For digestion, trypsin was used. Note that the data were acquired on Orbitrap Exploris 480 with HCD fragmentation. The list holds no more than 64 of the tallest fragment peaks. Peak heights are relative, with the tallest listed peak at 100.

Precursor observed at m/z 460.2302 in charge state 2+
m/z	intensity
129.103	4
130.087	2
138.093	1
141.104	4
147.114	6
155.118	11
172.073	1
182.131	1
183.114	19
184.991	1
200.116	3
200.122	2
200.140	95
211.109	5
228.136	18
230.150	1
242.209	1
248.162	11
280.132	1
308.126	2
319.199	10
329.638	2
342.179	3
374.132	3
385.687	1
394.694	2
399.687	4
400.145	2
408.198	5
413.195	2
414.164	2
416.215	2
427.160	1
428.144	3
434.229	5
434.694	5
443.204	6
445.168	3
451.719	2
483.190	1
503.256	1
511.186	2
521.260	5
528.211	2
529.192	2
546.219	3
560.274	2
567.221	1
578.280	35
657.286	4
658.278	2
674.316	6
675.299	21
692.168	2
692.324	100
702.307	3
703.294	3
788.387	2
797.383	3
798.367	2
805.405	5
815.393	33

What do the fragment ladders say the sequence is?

Precursor at m/z 460.2302 and 2+, hence neutral mass 918.446 Da.

y ions: C-terminus first, starting mass water plus a proton (19.018):
y1 147.114: +128.096 = K
y2 248.162: +101.048 = T
y3 319.199: +71.037 = A
y4 434.229: +115.030 = D
y5 521.260: +87.031 = S
y6 578.280: +57.020 = G
y7 692.324: +114.044 = N
y8 805.405: +113.081 = L/I
Delta mass, final y ion to intact peptide (MH+): 114.05 = N

b series, read from the N-terminus, starting from a proton (1.007):
b2 228.136: +227.129 = a mass that would fit A + R, or L/I + N, or Q + V
b3 342.179: +114.043 = N

Calculated mass 918.441 Da; matched peptide NLNGSDATK. The steps do not tell L from I, so the letters chosen there are not shown by the ladders.

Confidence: 99%
Marked peaks: 129.103 (y1-H2O), 130.087 (y1-NH3), 147.114 (y1), 172.073 (internal NG), 200.140 (a2), 211.109 (b2-NH3), 228.136 (b2), 230.150 (y2-H2O), 248.162 (y2), 319.199 (y3), 342.179 (b3), 374.132 (internal NGSD), 394.694 (y8-NH3²⁺), 416.215 (y4-H2O), 434.229 (y4), 451.719 (precursor-NH3²⁺), 521.260 (y5), 560.274 (y6-H2O), 578.280 (y6), 674.316 (y7-H2O), 675.299 (y7-NH3), 692.324 (y7), 788.387 (y8-NH3), 805.405 (y8)